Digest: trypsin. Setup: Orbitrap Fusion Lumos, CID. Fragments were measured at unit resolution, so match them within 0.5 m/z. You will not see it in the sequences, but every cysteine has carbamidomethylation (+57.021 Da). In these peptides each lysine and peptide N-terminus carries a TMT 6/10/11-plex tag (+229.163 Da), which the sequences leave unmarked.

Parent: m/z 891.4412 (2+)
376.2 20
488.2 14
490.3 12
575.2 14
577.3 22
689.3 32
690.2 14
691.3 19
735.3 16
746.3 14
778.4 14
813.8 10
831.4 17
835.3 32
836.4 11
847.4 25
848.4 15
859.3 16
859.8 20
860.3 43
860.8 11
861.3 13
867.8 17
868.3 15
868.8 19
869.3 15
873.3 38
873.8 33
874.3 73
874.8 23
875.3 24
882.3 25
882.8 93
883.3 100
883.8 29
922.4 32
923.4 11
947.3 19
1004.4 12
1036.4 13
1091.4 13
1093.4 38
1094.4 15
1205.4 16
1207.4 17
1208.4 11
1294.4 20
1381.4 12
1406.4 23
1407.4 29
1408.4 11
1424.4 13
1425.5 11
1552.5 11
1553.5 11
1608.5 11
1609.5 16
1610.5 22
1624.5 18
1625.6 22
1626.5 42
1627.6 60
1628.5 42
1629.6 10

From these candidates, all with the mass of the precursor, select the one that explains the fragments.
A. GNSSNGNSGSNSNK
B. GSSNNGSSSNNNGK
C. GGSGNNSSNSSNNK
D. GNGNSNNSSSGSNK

Chosen: A (GNSSNGNSGSNSNK). The b and y ions that match come to 22 for A, 9 for B, 9 for C and 7 for D.

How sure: 0.99
Fragment matches:
ion	m/z
y1	376.2
y2	490.3
y3	577.3
y4	691.3
y5	778.4
y6	835.3
y7	922.4
y8	1036.4
y9	1093.4
y10	1207.4
y11	1294.4
y12	1381.4
b3	488.2
b4	575.2
b5	689.3
b6	746.3
b7	860.3
b8	947.3
b9	1004.4
b10	1091.4
b11	1205.4
b13	1406.4
p-H2O++	882.8
p-NH3++	883.3
b5 isotope	690.2
y6 isotope	836.4
y7 isotope	923.4
y9 isotope	1094.4
y10 isotope	1208.4